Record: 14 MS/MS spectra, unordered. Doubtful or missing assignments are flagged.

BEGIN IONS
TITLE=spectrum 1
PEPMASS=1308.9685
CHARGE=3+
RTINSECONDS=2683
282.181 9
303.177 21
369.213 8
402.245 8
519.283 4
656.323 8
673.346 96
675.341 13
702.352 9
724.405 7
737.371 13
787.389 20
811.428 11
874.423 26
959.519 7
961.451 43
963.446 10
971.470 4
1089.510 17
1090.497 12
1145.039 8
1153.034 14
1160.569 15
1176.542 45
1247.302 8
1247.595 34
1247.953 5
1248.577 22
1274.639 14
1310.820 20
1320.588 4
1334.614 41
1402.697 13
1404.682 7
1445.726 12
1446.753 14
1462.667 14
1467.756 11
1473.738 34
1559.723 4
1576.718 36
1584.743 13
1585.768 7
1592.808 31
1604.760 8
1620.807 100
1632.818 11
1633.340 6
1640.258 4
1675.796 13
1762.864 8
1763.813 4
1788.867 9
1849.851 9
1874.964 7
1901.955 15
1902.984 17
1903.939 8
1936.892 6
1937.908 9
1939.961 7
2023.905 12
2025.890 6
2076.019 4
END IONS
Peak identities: y2 (303.18); y3 (402.25); y5 (673.35); y6 (787.39); y7 (874.42); y8 (961.45); y9 (1089.51); y10 (1176.54); y11 (1247.60); y12 (1334.61); y13 (1462.67); y14 (1576.72); y15 (1675.80); y17 (1849.85); y18 (1936.89); y19 (2023.91); y22 2+ (1153.03); b4 (519.28); b10 (1274.64); b11 (1402.70); b12 (1473.74); b12 2+ (737.37); b13 (1620.81); b15 (1788.87); b16 (1901.96); b18 (2076.02); y5-NH3 (656.32); a13 (1592.81); internal-PAL (282.18); internal-PALS (369.21); y18 isotope (1937.91)
Best hit: LLYEIQNRDEQAFPALSSSSVNQSASQSSNPC[Propionamide]VQR
Assignment confidence: leaning

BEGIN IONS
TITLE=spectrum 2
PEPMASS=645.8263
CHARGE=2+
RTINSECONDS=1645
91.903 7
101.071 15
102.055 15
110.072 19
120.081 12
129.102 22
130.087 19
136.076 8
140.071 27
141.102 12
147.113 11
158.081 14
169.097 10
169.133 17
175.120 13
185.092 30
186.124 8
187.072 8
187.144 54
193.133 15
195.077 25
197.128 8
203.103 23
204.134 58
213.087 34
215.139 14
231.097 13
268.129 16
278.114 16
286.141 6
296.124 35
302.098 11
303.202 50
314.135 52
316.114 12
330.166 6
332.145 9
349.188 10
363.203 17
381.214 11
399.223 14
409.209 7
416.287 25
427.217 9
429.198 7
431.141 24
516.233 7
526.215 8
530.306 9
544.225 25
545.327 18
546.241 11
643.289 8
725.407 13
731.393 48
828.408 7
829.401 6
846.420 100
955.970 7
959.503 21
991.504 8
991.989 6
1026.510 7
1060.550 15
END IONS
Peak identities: no assignments
Best hit: no confident match

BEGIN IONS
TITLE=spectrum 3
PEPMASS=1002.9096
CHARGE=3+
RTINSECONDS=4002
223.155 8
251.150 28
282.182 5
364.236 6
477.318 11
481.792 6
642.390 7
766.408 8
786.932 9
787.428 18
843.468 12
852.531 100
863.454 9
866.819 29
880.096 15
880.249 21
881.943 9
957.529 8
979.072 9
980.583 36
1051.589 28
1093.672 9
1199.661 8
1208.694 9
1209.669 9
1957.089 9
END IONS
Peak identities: y6 (642.39); y8 (852.53); y9 (980.58); y10 (1093.67); y11 (1208.69); b2 (251.15); b3 (364.24); b4 (477.32); b8 (1051.59); b13 2+ (786.93); b14 2+ (843.47); b16 2+ (957.53); y9-H2O 2+ (481.79); a2 (223.16)
Best hit: HLILPEK[Carbamidomethyl]YPPPTELLDLQPLPVSALR
Assignment confidence: doubtful
Next best: HLILPE[Carbamidomethyl]KYPPPTELLDLQPLPVSALR, doubtful

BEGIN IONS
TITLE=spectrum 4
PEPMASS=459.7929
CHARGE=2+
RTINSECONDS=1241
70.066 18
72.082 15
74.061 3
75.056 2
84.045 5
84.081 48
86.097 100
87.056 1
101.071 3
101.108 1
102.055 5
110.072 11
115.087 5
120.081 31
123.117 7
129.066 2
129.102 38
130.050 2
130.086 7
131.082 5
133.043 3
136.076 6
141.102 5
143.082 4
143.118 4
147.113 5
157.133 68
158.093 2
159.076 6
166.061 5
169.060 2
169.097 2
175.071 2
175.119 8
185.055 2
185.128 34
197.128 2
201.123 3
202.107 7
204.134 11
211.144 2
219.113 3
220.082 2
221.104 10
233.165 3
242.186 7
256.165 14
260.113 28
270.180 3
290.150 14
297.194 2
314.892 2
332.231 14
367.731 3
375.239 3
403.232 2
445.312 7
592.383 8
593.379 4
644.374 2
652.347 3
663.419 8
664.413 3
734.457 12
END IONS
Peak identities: y1 (147.11); y2 (332.23); y3 (445.31); y4 (592.38); y5 (663.42); y6 (734.46); y6 2+ (367.73); b2 (185.13); b3 (256.17); y1-H2O (129.10); y1-NH3 (130.09); a2 (157.13); internal-AA-CO (115.09); internal-AA (143.08); internal-AF (219.11); internal-AAF (290.15); internal-LAAF (403.23); K-NH3 immonium (84.08); L/I immonium (86.10); K immonium (101.11); F immonium (120.08)
Best hit: ALAAFLK[Carbamidomethyl]K
Assignment confidence: leaning

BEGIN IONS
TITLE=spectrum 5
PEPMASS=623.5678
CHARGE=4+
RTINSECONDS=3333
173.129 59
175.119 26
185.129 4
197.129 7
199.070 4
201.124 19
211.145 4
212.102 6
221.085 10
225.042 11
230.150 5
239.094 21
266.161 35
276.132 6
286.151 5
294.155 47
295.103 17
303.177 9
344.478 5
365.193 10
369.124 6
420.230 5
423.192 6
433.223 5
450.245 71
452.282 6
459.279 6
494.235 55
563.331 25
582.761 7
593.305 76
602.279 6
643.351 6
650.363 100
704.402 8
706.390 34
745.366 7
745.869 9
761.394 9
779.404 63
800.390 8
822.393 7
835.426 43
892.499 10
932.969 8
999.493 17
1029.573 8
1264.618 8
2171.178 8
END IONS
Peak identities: y1 (175.12); y2 (303.18); y3 (450.25); y4 (563.33); y5 (650.36); y6 (779.40); y7 (892.50); y10 (1264.62); b2 (294.16); b3 (365.19); b4 (494.24); b5 (593.31); b6 (706.39); b7 (835.43); b13 2+ (800.39); y2-NH3 (286.15); y3-NH3 (433.22); y6-H2O (761.39); a2 (266.16); internal-SL-CO (173.13); internal-SL (201.12); internal-TK (230.15); internal-FQ (276.13)
Best hit: [Carbamidomethyl]-HVAEVLEYTKDEQLESLFQR
Assignment confidence: tentative
Next best: H[Carbamidomethyl]VAEVLEYTKDEQLESLFQR, doubtful

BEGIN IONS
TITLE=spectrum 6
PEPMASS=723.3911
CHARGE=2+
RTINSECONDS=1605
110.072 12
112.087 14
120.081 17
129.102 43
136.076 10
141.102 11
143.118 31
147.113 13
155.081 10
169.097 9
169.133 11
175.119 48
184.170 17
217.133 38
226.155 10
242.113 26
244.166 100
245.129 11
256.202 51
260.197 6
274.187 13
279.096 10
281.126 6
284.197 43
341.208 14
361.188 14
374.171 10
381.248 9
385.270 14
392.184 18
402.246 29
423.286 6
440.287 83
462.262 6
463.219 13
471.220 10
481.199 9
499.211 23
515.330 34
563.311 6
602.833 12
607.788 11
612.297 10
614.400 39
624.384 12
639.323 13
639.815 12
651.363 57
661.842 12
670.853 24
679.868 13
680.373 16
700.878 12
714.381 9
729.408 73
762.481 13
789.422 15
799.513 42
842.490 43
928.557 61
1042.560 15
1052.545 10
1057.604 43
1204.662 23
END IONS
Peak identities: y1 (175.12); y2 (274.19); y3 (402.25); y4 (515.33); y5 (614.40); y6 (799.51); y7 (928.56); y8 (1057.60); y9 (1204.66); y9 2+ (602.83); y10 2+ (651.36); y11 2+ (679.87); b3 (242.11); precursor-H2O 2+ (714.38); internal-PFE (374.17); internal-VIQV (440.29); R-NH3 immonium (112.09); F immonium (120.08); y11 2+ isotope (680.37)
Best hit: SGPFEEK[Carbamidomethyl]VIQVR
Assignment confidence: leaning

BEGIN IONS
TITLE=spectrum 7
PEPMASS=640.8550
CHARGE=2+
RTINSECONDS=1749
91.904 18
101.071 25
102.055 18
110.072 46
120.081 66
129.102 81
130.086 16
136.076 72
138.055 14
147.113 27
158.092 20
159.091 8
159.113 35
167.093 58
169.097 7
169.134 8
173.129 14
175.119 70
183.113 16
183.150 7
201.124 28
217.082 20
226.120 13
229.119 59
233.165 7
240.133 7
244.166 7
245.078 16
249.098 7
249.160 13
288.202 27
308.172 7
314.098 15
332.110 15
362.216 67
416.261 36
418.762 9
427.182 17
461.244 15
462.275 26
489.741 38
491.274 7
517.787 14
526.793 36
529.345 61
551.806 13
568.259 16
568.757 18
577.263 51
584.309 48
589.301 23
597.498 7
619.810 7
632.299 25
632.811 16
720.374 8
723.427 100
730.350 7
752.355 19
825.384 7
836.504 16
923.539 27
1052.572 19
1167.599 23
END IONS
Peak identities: y1 (175.12); y2 (288.20); y3 (416.26); y4 (529.35); y5 (723.43); y5 2+ (362.22); y6 (836.50); y6 2+ (418.76); y7 (923.54); y7 2+ (462.28); y8 (1052.57); y8 2+ (526.79); y9 (1167.60); y9 2+ (584.31); b2 (229.12); b6 (752.36); y1-NH3 (158.09); y8-H2O 2+ (517.79); b4-H2O (427.18); a2 (201.12); internal-ES (217.08); internal-DE (245.08); internal-IH[Carbamidomethyl] (308.17); internal-DES-H2O (314.10); internal-DES (332.11); Q immonium (101.07); E immonium (102.06); H immonium (110.07)
Best hit: IDESIH[Carbamidomethyl]LQLR
Assignment confidence: fairly confident

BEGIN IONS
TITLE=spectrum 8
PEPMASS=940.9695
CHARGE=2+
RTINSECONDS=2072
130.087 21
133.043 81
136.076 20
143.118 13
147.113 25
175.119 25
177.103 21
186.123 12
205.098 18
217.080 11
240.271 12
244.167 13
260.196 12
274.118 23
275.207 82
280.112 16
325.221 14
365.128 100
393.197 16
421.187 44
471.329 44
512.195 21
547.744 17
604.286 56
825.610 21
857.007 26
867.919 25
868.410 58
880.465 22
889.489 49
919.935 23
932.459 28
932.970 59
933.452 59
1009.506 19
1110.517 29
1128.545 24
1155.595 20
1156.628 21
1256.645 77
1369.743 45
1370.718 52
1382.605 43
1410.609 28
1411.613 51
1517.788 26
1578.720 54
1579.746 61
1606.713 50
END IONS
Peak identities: y1 (147.11); y2 (275.21); y4 (471.33); y9 (1155.60); y10 (1256.65); y11 (1369.74); b2 (205.10); b3 (365.13); b4 (512.20); b11 (1410.61); b13 (1606.71); b14 2+ (867.92); y1-NH3 (130.09); a2 (177.10); a11 (1382.61); a13 (1578.72); precursor-NH3 2+ (932.46); internal-PVK (325.22); internal-C[Carbamidomethyl]FI (421.19); C(cam) immonium (133.04)
Best hit: GFC[Carbamidomethyl]FITFKEEEPVKK with a sodium ion in place of a proton (+21.982 Da) (unlocalised)
Assignment confidence: fairly confident

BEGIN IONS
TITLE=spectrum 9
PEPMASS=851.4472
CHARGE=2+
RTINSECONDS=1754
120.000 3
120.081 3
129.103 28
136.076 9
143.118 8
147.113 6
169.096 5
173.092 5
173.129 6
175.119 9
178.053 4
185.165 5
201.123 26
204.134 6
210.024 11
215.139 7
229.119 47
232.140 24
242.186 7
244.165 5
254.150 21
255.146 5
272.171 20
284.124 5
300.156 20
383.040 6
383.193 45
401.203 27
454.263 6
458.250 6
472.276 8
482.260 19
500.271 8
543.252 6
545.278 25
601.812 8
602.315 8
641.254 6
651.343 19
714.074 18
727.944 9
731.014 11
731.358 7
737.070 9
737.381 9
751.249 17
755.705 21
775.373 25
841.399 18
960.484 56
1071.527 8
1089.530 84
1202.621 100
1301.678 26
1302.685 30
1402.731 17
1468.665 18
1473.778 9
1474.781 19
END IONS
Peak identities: y1 (175.12); y2 (272.17); y3 (458.25); y4 (545.28); y6 (775.37); y7 (960.48); y8 (1089.53); y9 (1202.62); y9 2+ (601.81); y10 (1301.68); y10 2+ (651.34); y11 (1402.73); y12 (1473.78); y12 2+ (737.38); b2 (229.12); b3 (300.16); b4 (401.20); b5 (500.27); y2-NH3 (255.15); y8-H2O (1071.53); b4-H2O (383.19); b5-H2O (482.26); a2 (201.12); a5 (472.28); internal-AT (173.09); y9 2+ isotope (602.32); y10 isotope (1302.69)
Best hit: VEATVIEK[Carbamidomethyl]TESWPR
Assignment confidence: leaning

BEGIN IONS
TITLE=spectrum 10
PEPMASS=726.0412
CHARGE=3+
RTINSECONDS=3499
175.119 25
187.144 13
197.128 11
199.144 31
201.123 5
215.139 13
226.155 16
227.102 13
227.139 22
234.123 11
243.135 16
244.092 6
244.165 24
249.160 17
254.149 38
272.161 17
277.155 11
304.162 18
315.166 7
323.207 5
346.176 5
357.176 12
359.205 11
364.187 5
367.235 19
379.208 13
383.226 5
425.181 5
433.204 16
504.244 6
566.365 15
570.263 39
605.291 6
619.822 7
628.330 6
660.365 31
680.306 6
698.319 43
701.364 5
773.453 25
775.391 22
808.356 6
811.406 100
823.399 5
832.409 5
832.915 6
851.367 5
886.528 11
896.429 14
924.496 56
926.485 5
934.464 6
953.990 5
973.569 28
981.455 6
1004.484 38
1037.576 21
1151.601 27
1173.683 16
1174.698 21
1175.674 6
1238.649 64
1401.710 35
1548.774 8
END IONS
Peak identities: y1 (175.12); y2 (304.16); y3 (433.20); y4 (570.26); y5 (698.32); y6 (811.41); y7 (924.50); y8 (1037.58); y9 (1151.60); y10 (1238.65); y10 2+ (619.82); y11 (1401.71); y11 2+ (701.36); y12 (1548.77); y14 2+ (896.43); b2 (272.16); b5 (628.33); b6 (775.39); y5-H2O (680.31); y13-NH3 2+ (823.40); b2-H2O (254.15); b3-H2O (367.24); a2 (244.17); internal-TL-CO (187.14); internal-TL-H2O (197.13); internal-TL (215.14); internal-LE (243.14); internal-EN (244.09); internal-SNL (315.17); internal-LEN (357.18); internal-LQH (379.21); internal-NFY (425.18); internal-LENF (504.24)
Best hit: [Carbamidomethyl]-LTLENFYSNLILQHEER
Assignment confidence: leaning

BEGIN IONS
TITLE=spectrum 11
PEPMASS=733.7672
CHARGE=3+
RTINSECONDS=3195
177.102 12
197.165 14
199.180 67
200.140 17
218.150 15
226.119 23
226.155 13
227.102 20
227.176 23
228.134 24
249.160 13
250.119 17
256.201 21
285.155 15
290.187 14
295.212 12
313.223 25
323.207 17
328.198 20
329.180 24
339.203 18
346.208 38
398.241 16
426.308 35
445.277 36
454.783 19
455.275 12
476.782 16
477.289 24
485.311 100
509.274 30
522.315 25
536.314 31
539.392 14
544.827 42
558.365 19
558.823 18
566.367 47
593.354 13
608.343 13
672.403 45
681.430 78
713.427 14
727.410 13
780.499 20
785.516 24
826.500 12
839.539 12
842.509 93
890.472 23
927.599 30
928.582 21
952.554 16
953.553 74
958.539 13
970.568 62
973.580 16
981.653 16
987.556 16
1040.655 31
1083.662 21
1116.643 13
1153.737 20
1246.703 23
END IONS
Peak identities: y2 (218.15); y3 (346.21); y4 (445.28); y5 (558.37); y6 (672.40); y8 (842.51); y9 (970.57); y10 (1083.66); y11 (1246.70); b2 (227.18); b6 (839.54); b7 (953.55); b7 2+ (477.29); b8 (1116.64); b8 2+ (558.82); y2-H2O (200.14); y3-NH3 (329.18); y6-NH3 2+ (328.20); a2 (199.18); internal-GIN (285.16); internal-GINL (398.24)
Best hit: LIKEIK[Glutaryl]NYIQGINLVQAK
Assignment confidence: leaning
Next best: LIK[Glutaryl]EIKNYIQGINLVQAK, doubtful

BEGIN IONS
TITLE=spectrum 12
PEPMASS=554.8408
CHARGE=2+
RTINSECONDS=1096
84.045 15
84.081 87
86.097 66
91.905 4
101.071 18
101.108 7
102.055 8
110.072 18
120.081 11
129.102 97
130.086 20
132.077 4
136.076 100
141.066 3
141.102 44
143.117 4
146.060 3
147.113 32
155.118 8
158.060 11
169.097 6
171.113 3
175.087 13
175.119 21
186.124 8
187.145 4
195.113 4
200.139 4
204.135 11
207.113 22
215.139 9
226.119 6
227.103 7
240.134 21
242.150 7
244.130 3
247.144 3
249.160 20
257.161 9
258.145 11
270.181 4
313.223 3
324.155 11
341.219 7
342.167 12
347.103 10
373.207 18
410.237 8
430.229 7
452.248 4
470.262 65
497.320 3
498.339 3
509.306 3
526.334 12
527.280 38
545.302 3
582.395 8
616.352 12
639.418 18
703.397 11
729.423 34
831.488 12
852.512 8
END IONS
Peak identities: y1 (147.11); y3 (373.21); y4 (470.26); y8 (852.51); b2 (257.16); b5 (526.33); b6 (639.42); y1-H2O (129.10); y1-NH3 (130.09); y2-H2O (258.15); y4-H2O (452.25); b2-NH3 (240.13); b4-NH3 (410.24); b5-NH3 (509.31); a5 (498.34); internal-AGL (242.15); internal-GLV (270.18); internal-PPE (324.16); internal-AGLV (341.22); E-H2O immonium (84.05); K-NH3 immonium (84.08); L/I immonium (86.10); K immonium (101.11); E immonium (102.06)
Best hit: K[Carbamidomethyl]AGLVIPPEK
Assignment confidence: tentative
Next best: [Carbamidomethyl]-KAGLVIPPEK, doubtful

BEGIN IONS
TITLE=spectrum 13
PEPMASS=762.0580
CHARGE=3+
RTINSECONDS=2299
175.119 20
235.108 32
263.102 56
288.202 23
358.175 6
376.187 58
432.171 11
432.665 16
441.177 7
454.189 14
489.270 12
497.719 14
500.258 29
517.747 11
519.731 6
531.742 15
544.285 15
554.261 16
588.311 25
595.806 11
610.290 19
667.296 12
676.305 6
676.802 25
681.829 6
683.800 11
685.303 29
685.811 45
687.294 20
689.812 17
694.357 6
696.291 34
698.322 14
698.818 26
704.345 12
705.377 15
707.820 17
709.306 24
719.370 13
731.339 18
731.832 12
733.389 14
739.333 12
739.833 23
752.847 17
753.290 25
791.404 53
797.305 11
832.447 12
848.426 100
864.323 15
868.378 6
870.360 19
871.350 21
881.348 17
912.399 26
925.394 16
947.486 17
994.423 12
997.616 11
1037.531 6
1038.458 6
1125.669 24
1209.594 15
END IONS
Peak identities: y1 (175.12); y2 (288.20); y5 (694.36); y6 (791.40); y8 (1037.53); y9 (1209.59); b6 (733.39); b7 (832.45); b8 (947.49)
Best hit: KINETFVDKD[Carbamidomethyl]FVPYQDIR
Assignment confidence: tentative
Next best: KINETFVDKDFVPYQD[Carbamidomethyl]IR, doubtful

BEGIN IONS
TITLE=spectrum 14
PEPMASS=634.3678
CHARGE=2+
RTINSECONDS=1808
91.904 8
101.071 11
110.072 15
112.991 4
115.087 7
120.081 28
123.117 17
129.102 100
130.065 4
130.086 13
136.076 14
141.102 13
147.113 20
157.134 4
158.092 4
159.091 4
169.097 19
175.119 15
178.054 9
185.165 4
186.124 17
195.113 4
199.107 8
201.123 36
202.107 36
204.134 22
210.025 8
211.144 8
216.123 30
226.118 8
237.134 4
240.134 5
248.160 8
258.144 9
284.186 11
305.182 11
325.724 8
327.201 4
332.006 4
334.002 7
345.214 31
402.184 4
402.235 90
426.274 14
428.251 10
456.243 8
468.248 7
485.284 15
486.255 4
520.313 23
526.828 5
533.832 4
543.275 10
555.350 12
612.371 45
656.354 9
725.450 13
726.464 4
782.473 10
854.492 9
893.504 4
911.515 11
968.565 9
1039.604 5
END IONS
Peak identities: no assignments
Best hit: none found

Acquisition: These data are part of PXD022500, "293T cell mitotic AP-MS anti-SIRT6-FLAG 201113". Sample source (organism): Homo sapiens. Experimental condition: strain: HEK293T; material: cells; treatment: paclitaxel (mitotic arrest); time: mitosis; medium: DMEM with 10% fetal bovine serum; extract: anti-FLAG immunoprecipitation, in-gel digest. Digested with trypsin. Fragmentation: HCD; instrument: Q Exactive HF.